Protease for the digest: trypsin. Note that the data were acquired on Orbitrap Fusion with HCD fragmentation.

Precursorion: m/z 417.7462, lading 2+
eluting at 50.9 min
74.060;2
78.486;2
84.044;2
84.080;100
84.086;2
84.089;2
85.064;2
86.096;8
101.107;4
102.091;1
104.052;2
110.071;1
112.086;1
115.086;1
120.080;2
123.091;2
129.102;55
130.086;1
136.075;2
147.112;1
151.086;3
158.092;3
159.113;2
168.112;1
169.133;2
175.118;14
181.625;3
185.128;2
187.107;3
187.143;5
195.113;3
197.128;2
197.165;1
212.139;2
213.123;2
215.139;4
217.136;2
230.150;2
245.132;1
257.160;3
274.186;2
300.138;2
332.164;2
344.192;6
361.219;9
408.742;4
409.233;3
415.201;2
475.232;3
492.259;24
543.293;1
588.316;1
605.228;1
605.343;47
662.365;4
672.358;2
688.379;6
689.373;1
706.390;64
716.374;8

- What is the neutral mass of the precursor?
  The expression (m/z − 1.00728) × 2 evaluates to 833.478 Da.

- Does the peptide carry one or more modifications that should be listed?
  No reportable modification.

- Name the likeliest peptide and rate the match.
  KTLMSVR (very strong)

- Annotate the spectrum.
  74.06 is Imm-T | 84.08 is Imm-K-NH3 | 86.10 is Imm-L/I | 101.11 is a1 | 104.05 is Imm-M | 112.09 is Imm-R-NH3 | 158.09 is y1-NH3 | 159.11 is internal SV-CO | 175.12 is y1 | 187.11 is internal SV | 187.14 is internal TL-CO | 197.13 is internal TL-H2O | 212.14 is b2-H2O | 213.12 is b2-NH3 | 215.14 is internal TL | 217.14 is internal LM-CO | 230.15 is b2 | 245.13 is internal LM | 257.16 is y2-NH3 | 274.19 is y2 | 332.16 is internal LMS | 344.19 is y3-NH3 | 361.22 is y3 | 408.74 is prec-H2O^2 | 409.23 is prec-NH3^2 | 475.23 is y4-NH3 | 492.26 is y4 | 543.29 is b5-H2O | 588.32 is y5-NH3 | 605.34 is y5 | 688.38 is y6-H2O | 706.39 is y6

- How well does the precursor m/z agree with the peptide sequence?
  The calculated m/z comes out at 417.7469, for an error of -1.7 ppm.